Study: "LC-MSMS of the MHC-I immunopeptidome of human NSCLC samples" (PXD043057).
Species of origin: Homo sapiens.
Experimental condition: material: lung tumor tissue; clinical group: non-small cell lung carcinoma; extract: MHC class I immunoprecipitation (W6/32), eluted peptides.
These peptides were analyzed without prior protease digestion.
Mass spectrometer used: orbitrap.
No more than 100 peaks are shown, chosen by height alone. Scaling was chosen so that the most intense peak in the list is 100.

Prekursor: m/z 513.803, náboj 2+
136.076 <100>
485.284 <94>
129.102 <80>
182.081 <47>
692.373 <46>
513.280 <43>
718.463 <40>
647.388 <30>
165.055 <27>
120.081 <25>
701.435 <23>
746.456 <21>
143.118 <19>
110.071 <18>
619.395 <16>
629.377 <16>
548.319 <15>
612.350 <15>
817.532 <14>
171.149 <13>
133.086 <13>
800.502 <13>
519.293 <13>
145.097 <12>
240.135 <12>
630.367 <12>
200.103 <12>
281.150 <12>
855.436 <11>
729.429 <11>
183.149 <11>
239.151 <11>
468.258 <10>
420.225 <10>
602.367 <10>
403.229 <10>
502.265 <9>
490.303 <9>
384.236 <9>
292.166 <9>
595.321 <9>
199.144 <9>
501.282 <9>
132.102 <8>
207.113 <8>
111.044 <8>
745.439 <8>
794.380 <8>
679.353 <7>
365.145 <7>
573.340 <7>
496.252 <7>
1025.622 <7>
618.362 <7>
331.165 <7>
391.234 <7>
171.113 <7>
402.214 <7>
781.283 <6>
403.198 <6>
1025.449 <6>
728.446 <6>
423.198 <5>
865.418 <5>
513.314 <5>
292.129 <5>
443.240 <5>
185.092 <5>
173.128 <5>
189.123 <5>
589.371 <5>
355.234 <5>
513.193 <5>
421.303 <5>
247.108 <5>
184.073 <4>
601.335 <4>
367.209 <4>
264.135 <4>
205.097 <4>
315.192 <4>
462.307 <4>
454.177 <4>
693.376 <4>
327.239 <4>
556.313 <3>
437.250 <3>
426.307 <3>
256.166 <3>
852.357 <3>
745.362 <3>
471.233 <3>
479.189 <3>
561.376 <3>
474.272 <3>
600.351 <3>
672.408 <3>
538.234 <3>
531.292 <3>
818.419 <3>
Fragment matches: 182.081 y1, 281.150 y2, 420.225 b3, 548.319 b4, 647.388 b5, 746.456 b6, 239.151 b2-18, 240.135 b2-17, 402.214 b3-18, 403.198 b3-17, 531.292 b4-17, 629.377 b5-18, 630.367 b5-17, 315.192 b5-18^2, 728.446 b6-18, 729.429 b6-17, 619.395 a5, 718.463 a6, 327.239 internal KVV, 391.234 internal YKV, 426.307 internal KVVV, 490.303 internal YKVV, 519.293 internal QYKV, 136.076 immonium Y
Interpretation: KQYKVVVY
Assignment confidence: very high
Chemical formula: C50H79N11O12
Theoretical neutral mass: 1025.5910 Da
Backbone bonds with an ion: 5 of 7
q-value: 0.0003
From protein: Guanine nucleotide-binding protein G(i) subunit alpha-3 (GNAI3, P08754)
Measured neutral mass: 1025.591 Da
Order not shown by the fragments: K1-Y3